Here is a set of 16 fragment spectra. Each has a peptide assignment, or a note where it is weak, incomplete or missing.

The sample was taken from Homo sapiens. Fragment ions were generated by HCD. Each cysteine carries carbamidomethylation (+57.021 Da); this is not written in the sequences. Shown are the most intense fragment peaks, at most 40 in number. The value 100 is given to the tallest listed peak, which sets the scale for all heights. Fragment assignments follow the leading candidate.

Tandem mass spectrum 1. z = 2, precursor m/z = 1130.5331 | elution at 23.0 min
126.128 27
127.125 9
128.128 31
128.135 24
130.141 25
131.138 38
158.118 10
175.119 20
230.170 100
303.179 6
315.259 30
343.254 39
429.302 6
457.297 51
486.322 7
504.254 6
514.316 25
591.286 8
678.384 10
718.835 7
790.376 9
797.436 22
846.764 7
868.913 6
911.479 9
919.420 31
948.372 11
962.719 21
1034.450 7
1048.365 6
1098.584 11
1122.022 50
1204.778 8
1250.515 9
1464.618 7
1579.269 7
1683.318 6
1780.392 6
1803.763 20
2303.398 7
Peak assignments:
175.119 y_1
303.179 y_2
504.254 y_4
591.286 y_5
790.376 y_7
919.420 y_8
1034.450 y_9
1122.022 precursor-NH3++
1250.515 y_11
1803.763 y_17
ID: TKLNGPGENVSEDEAQSSNQR (90%)

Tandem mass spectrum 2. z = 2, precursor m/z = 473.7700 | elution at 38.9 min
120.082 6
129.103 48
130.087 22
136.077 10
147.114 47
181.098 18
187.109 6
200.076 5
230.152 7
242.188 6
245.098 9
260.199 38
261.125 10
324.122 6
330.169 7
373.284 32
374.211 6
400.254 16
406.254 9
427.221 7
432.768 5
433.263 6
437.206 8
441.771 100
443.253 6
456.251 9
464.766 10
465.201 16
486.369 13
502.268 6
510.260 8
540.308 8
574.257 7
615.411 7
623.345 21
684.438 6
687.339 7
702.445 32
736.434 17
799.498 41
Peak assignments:
129.103 y_1-H2O
130.087 y_1-NH3
147.114 y_1
181.098 b_2-CH4SO
242.188 y_2-H2O
245.098 b_2
260.199 y_2
330.169 int(SEI)
373.284 y_3
400.254 y_7++
427.221 int(PSEI)
441.771 precursor-CH4SO++
443.253 int(SEIL)
464.766 precursor-H2O++
486.369 y_4
510.260 b_5-CH4SO
540.308 int(PSEIL)
574.257 b_5
615.411 y_5
623.345 b_6-CH4SO
684.438 y_6-H2O
687.339 b_6
702.445 y_6
736.434 b_7-CH4SO
799.498 y_7
ID: M[+15.9949]PSEILLK (99%)

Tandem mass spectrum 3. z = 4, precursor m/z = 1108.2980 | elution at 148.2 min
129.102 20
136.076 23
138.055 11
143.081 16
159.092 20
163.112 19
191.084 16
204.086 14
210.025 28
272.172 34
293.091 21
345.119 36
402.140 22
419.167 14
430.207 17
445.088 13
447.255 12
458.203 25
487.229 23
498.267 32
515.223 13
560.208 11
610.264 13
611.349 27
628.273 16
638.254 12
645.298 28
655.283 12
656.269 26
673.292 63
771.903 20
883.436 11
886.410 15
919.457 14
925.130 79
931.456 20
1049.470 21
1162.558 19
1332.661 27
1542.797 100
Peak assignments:
136.076 imm. Y
159.092 imm. W
272.172 y_2
498.267 y_4
611.349 y_5
771.903 y_13++
886.410 y_7
1049.470 y_8
1162.558 y_9
1332.661 y_11
1542.797 y_13
ID: SGFQM[+15.9949]NQLRGKKSCHTGLGRSAGWNIPIGLLYCDLPEPR (60%); something else (40%)

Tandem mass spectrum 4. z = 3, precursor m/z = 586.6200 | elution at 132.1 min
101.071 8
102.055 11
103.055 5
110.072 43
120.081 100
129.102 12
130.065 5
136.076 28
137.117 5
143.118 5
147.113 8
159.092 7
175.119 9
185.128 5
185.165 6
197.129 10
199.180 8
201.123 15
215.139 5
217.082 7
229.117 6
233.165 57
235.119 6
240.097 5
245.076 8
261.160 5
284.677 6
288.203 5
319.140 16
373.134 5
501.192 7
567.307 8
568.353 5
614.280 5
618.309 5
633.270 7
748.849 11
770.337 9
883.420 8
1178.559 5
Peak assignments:
101.071 imm. Q
102.055 imm. E
110.072 imm. H
120.081 imm. F
136.076 imm. Y
159.092 imm. W
201.123 int(ID-CO)
217.082 int(DE-CO)
229.117 int(ID)
233.165 a_2
245.076 int(DE)
261.160 b_2
319.140 y_2
373.134 int(DEQ)
501.192 int(DEQQ)
748.849 y_11++
770.337 y_5
883.420 y_6
ID: FIDEQQILHWQHY selected as M+1 (90%)

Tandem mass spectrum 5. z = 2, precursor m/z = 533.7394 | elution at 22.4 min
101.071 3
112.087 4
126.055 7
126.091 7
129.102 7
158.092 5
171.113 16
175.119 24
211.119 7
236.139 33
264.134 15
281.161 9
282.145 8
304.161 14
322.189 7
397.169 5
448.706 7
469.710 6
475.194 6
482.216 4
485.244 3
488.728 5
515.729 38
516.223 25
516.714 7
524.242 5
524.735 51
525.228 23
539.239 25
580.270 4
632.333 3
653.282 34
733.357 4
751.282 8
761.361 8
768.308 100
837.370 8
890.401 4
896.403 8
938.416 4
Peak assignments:
101.071 imm. Q
112.087 imm. R-NH3
158.092 y_1-NH3
175.119 y_1
281.161 b_2-H2O
282.145 b_2-NH3
322.189 y_2
397.169 b_3-NH3
448.706 y_7++
482.216 y_3
524.735 precursor-H2O++
525.228 precursor-NH3++
539.239 y_4
653.282 y_5
751.282 y_6-NH3
768.308 y_6
896.403 y_7
ID: [+42.0106]-QKDNGCFR (99%)

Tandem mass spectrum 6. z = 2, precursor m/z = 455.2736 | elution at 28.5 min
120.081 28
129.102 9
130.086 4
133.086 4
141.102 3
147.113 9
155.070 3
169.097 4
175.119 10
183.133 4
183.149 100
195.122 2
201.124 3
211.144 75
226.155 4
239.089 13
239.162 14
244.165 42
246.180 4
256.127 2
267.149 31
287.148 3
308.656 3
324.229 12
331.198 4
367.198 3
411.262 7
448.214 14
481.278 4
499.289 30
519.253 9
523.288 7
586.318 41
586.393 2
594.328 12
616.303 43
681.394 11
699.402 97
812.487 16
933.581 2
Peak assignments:
129.102 y_1-H2O
130.086 y_1-NH3
141.102 int(PA-CO)
147.113 y_1
169.097 int(PA)
183.149 a_2
201.124 int(LS)
211.144 b_2
226.155 y_2-H2O
244.165 y_2
256.127 int(SPA)
324.229 b_3
331.198 y_3
411.262 b_4
481.278 y_5-H2O
499.289 y_5
586.318 y_6
681.394 y_7-H2O
699.402 y_7
812.487 y_8
ID: PLLSPASPK (99%)

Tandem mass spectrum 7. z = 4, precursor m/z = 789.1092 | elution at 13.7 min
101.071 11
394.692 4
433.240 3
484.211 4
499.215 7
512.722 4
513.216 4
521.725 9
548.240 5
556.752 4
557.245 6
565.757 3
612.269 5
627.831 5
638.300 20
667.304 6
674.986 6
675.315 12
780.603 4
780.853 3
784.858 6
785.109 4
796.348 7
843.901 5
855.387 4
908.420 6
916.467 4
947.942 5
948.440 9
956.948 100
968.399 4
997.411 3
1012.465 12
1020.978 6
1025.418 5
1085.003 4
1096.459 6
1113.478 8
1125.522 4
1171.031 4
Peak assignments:
101.071 a_1
394.692 y_7++
433.240 y_4
484.211 b_10-H2O++
499.215 b_5-NH3
512.722 b_11-H2O++
513.216 b_11-NH3++
521.725 b_11++
548.240 b_12-H2O++
557.245 b_12++
612.269 b_13-H2O++
638.300 y_17+++
667.304 b_7-NH3
784.858 precursor-NH3++++
785.109 precursor-NH3++++ iso1
796.348 b_8-NH3
843.901 y_15++
908.420 y_16++
916.467 y_8
947.942 y_17-H2O++
948.440 y_17-NH3++
956.948 y_17++
968.399 b_10-NH3
1012.465 y_18-NH3++
1020.978 y_18++
1025.418 b_11-NH3
1085.003 y_20++
1096.459 b_12-NH3
1113.478 b_12
1171.031 y_22++
ID: QGSKDPAEGDGAQPEETPRDGDKPEETQGK (90%)

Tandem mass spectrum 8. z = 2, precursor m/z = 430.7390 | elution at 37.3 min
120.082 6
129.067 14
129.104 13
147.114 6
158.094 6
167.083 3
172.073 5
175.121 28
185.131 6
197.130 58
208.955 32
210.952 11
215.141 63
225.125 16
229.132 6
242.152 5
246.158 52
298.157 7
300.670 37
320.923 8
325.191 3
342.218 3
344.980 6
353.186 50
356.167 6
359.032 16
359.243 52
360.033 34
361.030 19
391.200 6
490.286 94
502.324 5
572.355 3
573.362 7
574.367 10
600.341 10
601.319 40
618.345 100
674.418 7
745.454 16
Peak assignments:
158.094 y_1-NH3
175.121 y_1
185.131 int(LA)
215.141 a_2
225.125 b_2-H2O
229.132 y_2-NH3
242.152 int(IQ)
246.158 y_2
342.218 y_3-NH3
353.186 b_3-H2O
359.243 y_3
490.286 y_4
601.319 y_5-NH3
618.345 y_5
ID: EIQMLAR (90%)

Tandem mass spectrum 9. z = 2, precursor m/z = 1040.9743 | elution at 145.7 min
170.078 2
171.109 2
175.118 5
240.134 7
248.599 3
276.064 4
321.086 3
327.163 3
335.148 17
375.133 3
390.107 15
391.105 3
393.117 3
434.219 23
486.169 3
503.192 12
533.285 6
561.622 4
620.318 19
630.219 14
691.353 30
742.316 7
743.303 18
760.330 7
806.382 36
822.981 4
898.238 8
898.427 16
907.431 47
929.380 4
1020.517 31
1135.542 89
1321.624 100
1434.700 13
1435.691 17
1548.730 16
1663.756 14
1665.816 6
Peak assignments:
175.118 y_1
240.134 b_3-H2O
276.064 int(CD)
335.148 y_2
375.133 int(VCD)
390.107 int(CDN)
434.219 y_3
503.192 int(CDNL)
533.285 y_4
620.318 y_5
630.219 b_6-NH3
691.353 y_6
742.316 b_7-H2O
743.303 b_7-NH3
760.330 b_7
806.382 y_7
907.431 y_8
929.380 b_8-NH3
1020.517 y_9
1135.542 y_10
1321.624 y_11
1434.700 y_12
1435.691 y_12 iso1
1548.730 y_13
1663.756 y_14
ID: GTVCDNLWDLTDASVVCR (99%)

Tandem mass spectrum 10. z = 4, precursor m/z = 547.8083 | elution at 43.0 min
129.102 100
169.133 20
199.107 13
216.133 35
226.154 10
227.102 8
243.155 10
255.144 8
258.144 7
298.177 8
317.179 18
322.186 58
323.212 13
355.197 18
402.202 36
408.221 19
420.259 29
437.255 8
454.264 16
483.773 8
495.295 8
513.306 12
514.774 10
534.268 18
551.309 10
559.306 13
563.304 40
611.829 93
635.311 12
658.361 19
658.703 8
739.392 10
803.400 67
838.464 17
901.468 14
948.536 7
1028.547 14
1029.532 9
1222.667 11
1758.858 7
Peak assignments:
199.107 b_2-NH3
216.133 b_2
226.154 int(PK)
227.102 int(PE)
258.144 int(EK)
298.177 int(TPV)
317.179 b_3
322.186 y_2
355.197 int(PEK)
402.202 y_7++
408.221 y_11+++
420.259 int(PPPK)
454.264 int(VPEK)
483.773 b_9++
495.295 b_5-H2O
513.306 b_5
514.774 y_9++
534.268 y_4
559.306 y_15+++
563.304 y_10++
611.829 y_11++
635.311 y_5
658.361 y_18+++
739.392 b_7
803.400 y_7
838.464 y_15++
948.536 b_9-H2O
1028.547 y_9
1222.667 y_11
ID: SKTPVPEKVPPPKPATPDFR (99%)

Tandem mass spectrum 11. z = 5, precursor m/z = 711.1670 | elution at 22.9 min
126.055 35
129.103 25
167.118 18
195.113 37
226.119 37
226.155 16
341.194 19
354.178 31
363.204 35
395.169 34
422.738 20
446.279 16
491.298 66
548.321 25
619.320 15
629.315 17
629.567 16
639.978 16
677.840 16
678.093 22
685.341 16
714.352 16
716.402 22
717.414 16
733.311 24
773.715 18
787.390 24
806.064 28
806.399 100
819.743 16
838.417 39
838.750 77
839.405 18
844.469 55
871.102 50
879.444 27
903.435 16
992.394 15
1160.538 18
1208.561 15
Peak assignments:
226.155 b_2
354.178 int(PQQ)
363.204 int(PPPA)
422.738 b_8++
491.298 b_5
619.320 int(PPAPQQ)
773.715 y_21+++
806.064 y_22+++
806.399 y_22+++ iso1
838.417 y_23+++
838.750 y_23+++ iso1
839.405 y_8
844.469 b_8
ID: KPPPAPQQPPPPPAPHPQQHPQQHPQNQAHGKG selected as M+1 (85%); something else (15%)

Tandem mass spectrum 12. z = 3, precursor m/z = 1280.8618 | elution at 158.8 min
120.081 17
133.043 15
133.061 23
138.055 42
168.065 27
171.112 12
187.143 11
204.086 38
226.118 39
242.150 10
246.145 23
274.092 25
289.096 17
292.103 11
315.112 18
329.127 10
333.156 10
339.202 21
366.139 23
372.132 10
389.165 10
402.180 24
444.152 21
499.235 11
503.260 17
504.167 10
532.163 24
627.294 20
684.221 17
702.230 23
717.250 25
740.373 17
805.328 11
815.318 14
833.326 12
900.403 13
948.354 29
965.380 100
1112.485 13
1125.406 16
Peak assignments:
120.081 imm. F
133.043 imm. C(cam)
133.061 y_1
171.112 b_2
242.150 b_3
246.145 y_2
315.112 int(CPG)
329.127 int(CAP)
333.156 int(ANF)
339.202 int(PQL)
372.132 int(PGCG)
402.180 int(QLC)
444.152 int(PCAD)
499.235 int(PQLC)
503.260 b_5
532.163 int(PGCGC)
627.294 int(PQLCQ)
740.373 int(PQLCQL)
948.354 y_9-NH3
965.380 y_9
1112.485 b_11
1125.406 y_10
ID: AVANFFSGSCAPCADGTDFPQLCQLCPGCGCSTLN selected as M+1 (60%); something else (40%)

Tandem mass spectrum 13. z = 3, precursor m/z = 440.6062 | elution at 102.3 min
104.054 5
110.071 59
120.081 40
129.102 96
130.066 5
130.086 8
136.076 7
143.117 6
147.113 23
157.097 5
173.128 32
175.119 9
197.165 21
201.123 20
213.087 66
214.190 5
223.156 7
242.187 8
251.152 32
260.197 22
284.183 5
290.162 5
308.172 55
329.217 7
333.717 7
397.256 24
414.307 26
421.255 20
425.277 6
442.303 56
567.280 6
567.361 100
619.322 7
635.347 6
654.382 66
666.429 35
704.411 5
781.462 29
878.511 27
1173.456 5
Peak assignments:
110.071 imm. H
129.102 y_1-H2O
130.086 y_1-NH3
147.113 y_1
157.097 int(VG)
173.128 int(IS-CO)
201.123 int(IS)
213.087 int(PD)
214.190 a_2
223.156 int(LH-CO)
242.187 b_2
251.152 int(LH)
260.197 y_2
284.183 y_5++
308.172 int(GLH)
329.217 b_3
333.717 y_6++
397.256 y_3
414.307 a_4
421.255 int(GLHL)
425.277 b_4-NH3
442.303 b_4
567.361 y_5
619.322 int(PDVGLH)
654.382 b_6
666.429 y_6
781.462 y_7
878.511 y_8
ID: KISIPDVGLHLK (99%)

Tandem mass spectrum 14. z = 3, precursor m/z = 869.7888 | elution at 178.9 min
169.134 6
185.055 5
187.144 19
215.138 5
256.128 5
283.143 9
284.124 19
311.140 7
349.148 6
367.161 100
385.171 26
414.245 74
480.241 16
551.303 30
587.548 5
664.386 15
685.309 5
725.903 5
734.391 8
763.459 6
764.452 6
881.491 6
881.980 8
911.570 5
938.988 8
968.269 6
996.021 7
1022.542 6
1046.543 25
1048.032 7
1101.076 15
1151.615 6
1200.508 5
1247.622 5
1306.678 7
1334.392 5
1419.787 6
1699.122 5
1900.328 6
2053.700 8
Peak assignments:
763.459 y_7
881.980 y_16++
1419.787 y_13
ID: [+42.0106]-DYHHIHTEISREGARVLALGYK (60%); something else (40%)

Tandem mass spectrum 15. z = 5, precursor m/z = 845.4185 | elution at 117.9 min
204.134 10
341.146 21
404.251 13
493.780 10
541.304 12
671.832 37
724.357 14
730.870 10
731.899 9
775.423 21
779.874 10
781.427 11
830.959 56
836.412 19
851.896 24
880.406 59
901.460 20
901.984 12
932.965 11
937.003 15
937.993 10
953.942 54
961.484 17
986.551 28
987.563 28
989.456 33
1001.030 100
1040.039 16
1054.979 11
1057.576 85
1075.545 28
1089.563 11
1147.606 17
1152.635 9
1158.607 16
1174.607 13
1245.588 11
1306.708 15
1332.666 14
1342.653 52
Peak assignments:
204.134 y_2
341.146 int(PDQ)
404.251 y_4
541.304 y_5
671.832 y_12++
731.899 b_14++
779.874 y_14++
781.427 b_15++
830.959 b_16++
851.896 y_16++
880.406 y_17++
901.460 y_8
937.003 b_18++
953.942 y_18++
989.456 y_19++
1001.030 b_19++
1054.979 y_20++
1057.576 b_20++
1158.607 b_22++
1245.588 y_11
1332.666 b_26++
1342.653 y_12
ID: AQATGKPPQYIAVHVVPDQLMAFGGSSEPCALCSLHSIGK selected as M+1 (90%)

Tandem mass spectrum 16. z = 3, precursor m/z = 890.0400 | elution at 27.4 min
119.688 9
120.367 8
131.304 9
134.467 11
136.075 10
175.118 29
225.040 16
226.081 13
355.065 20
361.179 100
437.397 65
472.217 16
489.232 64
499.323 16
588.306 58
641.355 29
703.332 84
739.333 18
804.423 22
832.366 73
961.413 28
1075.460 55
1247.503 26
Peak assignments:
136.075 imm. Y
175.118 y_1
361.179 y_3
472.217 y_4-NH3
489.232 y_4
588.306 y_5
641.355 b_6
703.332 y_6
739.333 b_13++
804.423 b_7
832.366 y_7
961.413 y_8
1075.460 y_10
1247.503 y_12
ID: KQAELAYNEEEDGDGGEEDVQGER selected as M+1 (55%); KQAELAYN[+0.9840]EEEDGDGGEEDVQGER (30%)
A deamidated peptide is hard to tell from a heavier isotope of the unmodified one.